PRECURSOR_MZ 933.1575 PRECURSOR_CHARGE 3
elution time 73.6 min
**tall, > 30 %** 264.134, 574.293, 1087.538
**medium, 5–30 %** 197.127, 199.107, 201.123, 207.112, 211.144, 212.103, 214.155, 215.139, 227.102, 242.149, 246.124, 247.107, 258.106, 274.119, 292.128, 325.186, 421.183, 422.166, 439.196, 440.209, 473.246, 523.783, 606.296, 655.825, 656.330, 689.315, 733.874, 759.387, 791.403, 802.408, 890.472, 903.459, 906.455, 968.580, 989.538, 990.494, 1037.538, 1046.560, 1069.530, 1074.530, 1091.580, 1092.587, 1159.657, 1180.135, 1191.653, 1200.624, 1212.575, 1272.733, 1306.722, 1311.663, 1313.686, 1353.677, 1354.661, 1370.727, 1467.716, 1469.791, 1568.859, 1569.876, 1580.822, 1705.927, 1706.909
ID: QYFPNLDTLHVVGILPSTIDTPSNR (99%)
Theoretical neutral mass: 2796.4446 Da
Precursor error: +2.2 ppm
Bond coverage: 16 of 24
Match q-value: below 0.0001
Protein: Dihydropteridine reductase (PHATR_21181, B5Y453)
Taxon: Phaeodactylum tricornutum
Neutral mass: 2796.451 Da
Peak annotations:
m/z 197.127: internal TL-H2O
m/z 199.107: internal TP
m/z 211.144: internal LP
m/z 212.103: internal PN
m/z 215.139: internal TL
m/z 264.134: a(2)
m/z 274.119: b(2)-H2O
m/z 292.128: b(2)
m/z 325.186: internal PNL
m/z 421.183: b(3)-H2O
m/z 422.166: b(3)-NH3
m/z 439.196: b(3)
m/z 473.246: y(4)
m/z 574.293: y(5)
m/z 606.296: b(10)-H2O++
m/z 655.825: b(11)-H2O++
m/z 656.330: b(11)-NH3++
m/z 689.315: y(6)
m/z 733.874: b(13)-H2O++
m/z 802.408: y(7)
m/z 890.472: y(24)+++
m/z 903.459: y(8)
m/z 989.538: b(18)-H2O++
m/z 990.494: y(9)
m/z 1046.560: b(19)-NH3++
m/z 1069.530: y(10)-H2O
m/z 1074.530: b(9)-H2O
m/z 1087.538: y(10)
m/z 1180.135: y(22)++
m/z 1200.624: y(11)
m/z 1212.575: b(10)-NH3
m/z 1313.686: y(12)
m/z 1370.727: y(13)
m/z 1467.716: b(13)-NH3
m/z 1469.791: y(14)
m/z 1568.859: y(15)
m/z 1580.822: b(14)-NH3
m/z 1705.927: y(16)

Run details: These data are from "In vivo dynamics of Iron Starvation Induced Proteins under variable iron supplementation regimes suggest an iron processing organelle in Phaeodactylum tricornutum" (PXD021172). Sample organism: Phaeodactylum tricornutum. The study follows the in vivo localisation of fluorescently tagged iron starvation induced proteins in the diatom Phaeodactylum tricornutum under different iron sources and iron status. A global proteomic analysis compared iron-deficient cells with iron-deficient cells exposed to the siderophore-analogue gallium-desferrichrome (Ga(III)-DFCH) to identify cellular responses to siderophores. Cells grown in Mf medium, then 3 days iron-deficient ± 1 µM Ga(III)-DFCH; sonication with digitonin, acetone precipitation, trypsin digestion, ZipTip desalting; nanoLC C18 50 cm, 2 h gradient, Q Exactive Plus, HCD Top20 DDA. Recorded for this sample: material: cells. enzyme=trypsin. The mass spectrometer used for acquisition was Q Exactive Plus.